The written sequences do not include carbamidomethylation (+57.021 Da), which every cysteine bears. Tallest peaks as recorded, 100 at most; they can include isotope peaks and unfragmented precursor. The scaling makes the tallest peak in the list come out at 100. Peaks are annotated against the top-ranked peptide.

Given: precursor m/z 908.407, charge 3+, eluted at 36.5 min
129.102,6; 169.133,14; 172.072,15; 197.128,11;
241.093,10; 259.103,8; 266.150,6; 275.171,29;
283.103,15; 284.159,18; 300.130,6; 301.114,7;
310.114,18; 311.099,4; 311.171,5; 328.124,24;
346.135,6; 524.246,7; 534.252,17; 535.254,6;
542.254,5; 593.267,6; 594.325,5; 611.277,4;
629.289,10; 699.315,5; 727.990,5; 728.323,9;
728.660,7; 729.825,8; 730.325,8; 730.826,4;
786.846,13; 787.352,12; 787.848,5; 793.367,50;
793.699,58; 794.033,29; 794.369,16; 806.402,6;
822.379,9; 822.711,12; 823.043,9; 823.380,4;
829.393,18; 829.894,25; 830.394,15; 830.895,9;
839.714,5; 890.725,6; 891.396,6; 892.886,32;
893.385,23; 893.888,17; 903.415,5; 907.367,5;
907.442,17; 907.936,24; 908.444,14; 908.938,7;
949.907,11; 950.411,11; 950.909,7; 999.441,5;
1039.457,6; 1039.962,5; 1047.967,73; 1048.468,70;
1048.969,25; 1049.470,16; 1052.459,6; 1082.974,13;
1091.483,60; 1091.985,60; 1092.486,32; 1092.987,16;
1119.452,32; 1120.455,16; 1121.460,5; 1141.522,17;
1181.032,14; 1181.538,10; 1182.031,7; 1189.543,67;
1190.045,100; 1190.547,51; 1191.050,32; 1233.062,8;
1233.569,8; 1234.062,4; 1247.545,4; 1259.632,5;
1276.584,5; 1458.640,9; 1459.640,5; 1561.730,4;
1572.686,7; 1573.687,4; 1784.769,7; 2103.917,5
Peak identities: 275.171 = y3, 534.252 = y6, 1119.452 = y12, 1247.545 = y13, 1458.640 = y15, 729.825 = y15²⁺, 1572.686 = y16, 786.846 = y16²⁺, 1784.769 = y18, 892.886 = y18²⁺, 949.907 = y19²⁺, 999.441 = y20²⁺, 1047.967 = y21²⁺, 1091.483 = y22²⁺, 1189.543 = y24²⁺, 1233.062 = y25²⁺, 822.379 = y25³⁺, 1276.584 = y26²⁺, 172.072 = b2, 259.103 = b3, 346.135 = b4, 542.254 = b6, 629.289 = b7, 129.102 = y1-H2O, 1039.457 = y21-NH3²⁺, 1082.974 = y22-NH3²⁺, 1181.032 = y24-NH3²⁺, 241.093 = b3-H2O, 328.124 = b4-H2O, 524.246 = b6-H2O, 611.277 = b7-H2O, 169.133 = internal PV-CO, 197.128 = internal PV, 266.150 = internal SPV-H2O, 284.159 = internal SPV, 301.114 = internal GN[+0.9840]GA, 311.171 = internal PVN, 594.325 = internal PVSPVN, 535.254 = y6 iso1, 730.325 = y15²⁺ iso1, 730.826 = y15²⁺ iso2, 787.352 = y16²⁺ iso1, 787.848 = y16²⁺ iso2, 822.711 = y25³⁺ iso1, 823.043 = y25³⁺ iso2, 823.380 = y25³⁺ iso3, 893.385 = y18²⁺ iso1, 893.888 = y18²⁺ iso2, 950.411 = y19²⁺ iso1, 950.909 = y19²⁺ iso2, 1039.962 = y21-NH3²⁺ iso1, 1048.468 = y21²⁺ iso1, 1048.969 = y21²⁺ iso2, 1049.470 = y21²⁺ iso3, 1091.985 = y22²⁺ iso1, 1092.486 = y22²⁺ iso2, 1092.987 = y22²⁺ iso3, 1120.455 = y12 iso1, 1121.460 = y12 iso2, 1181.538 = y24-NH3²⁺ iso1, 1182.031 = y24-NH3²⁺ iso2, 1190.045 = y24²⁺ iso1, 1190.547 = y24²⁺ iso2, 1191.050 = y24²⁺ iso3, 1233.569 = y25²⁺ iso1, 1234.062 = y25²⁺ iso2, 1459.640 = y15 iso1, 1573.687 = y16 iso1
Matches:
- GNSSPVSPVNPDNPNKPDNSGDSGN[+0.9840]GAK, secure
PTMs: deamidation on N25; Molecular formula: C109H171N35O47; Bond coverage: 14 of 27; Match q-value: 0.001

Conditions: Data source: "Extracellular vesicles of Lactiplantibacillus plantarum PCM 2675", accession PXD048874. Conditions of this sample: organism: Lactiplantibacillus plantarum; strain: PCM 2675; material: extracellular vesicles; medium: MRS agar. Digestion was done with trypsin. Instrument = Q Exactive HF.